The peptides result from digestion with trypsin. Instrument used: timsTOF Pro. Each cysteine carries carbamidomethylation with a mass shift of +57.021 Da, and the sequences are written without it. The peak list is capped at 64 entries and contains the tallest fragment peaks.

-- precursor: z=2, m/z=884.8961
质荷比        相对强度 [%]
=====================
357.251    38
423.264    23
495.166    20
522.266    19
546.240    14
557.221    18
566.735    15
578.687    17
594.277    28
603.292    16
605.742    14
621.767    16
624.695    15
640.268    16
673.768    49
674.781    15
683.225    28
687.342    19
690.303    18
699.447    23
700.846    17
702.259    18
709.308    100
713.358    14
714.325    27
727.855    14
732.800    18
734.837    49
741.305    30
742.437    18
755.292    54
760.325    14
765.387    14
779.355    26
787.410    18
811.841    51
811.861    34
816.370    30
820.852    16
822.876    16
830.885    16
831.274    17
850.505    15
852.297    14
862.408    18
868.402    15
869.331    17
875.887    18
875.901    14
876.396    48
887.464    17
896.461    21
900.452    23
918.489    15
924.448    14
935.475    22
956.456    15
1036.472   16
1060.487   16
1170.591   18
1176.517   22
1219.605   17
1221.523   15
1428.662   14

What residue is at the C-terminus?
K, lysine.

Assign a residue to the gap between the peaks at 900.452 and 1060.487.
Between the peaks lies a gap of 160.035, matching cysteine (C) with carbamidomethylation, for which the residue mass is 160.031.

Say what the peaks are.
423.26 y3 | 594.28 b5 | 673.77 b12++ | 709.31 b6 | 734.84 y13++ | 755.29 b13++ | 811.84 b14++ | 816.37 y14++ | 869.33 b7 | 875.89 p-H2O++ | 876.40 p-NH3++ | 900.45 y8 | 1060.49 y9

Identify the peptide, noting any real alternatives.
HYGHVDCPGHADYIK
How sure: 0.99

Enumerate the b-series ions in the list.
b5, b6, b7, b12, b13 and b14.